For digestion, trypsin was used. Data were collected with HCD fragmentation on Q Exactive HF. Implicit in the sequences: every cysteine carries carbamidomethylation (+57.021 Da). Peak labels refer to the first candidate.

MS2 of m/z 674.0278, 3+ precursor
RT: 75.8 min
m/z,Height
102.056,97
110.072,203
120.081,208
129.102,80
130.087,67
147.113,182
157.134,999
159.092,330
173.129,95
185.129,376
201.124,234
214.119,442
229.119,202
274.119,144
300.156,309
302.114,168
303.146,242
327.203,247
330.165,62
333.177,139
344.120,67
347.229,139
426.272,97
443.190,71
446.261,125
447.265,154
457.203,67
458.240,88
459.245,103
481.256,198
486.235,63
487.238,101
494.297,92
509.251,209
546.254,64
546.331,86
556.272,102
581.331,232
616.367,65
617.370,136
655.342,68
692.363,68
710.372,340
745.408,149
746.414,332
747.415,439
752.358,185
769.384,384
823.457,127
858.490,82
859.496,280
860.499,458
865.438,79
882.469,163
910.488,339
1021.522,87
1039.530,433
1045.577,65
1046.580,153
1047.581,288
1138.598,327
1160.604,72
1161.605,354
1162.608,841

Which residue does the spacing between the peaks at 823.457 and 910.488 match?
A gap of 87.031 fits serine (S), residue mass 87.032.

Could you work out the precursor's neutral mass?
2019.062 Da, i.e. (m/z − 1.00728) × 3.

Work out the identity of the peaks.
147.113 is y1; 347.229 is y3; 494.297 is y4; 581.331 is y5; 710.372 is y6; 823.457 is y7; 910.488 is y8; 1039.530 is y9; 1138.598 is y10; 214.119 is b2; 327.203 is b3; 426.272 is b4; 655.342 is b6; 769.384 is b7; 882.469 is b8; 129.102 is y1-H2O; 130.087 is y1-NH3; 692.363 is y6-H2O; 1021.522 is y9-H2O; 752.358 is b7-NH3; 865.438 is b8-NH3; 330.165 is internal-ESL; 344.120 is internal-DNN; 443.190 is internal-VDNN; 457.203 is internal-DNNI; 102.056 is imm. E; 120.081 is imm. F

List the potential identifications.
VNIVDNNIVESLESFTVK 0.99

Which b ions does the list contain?
b2, b3, b4, b6, b7 and b8.

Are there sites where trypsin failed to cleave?
Missed cleavages: none.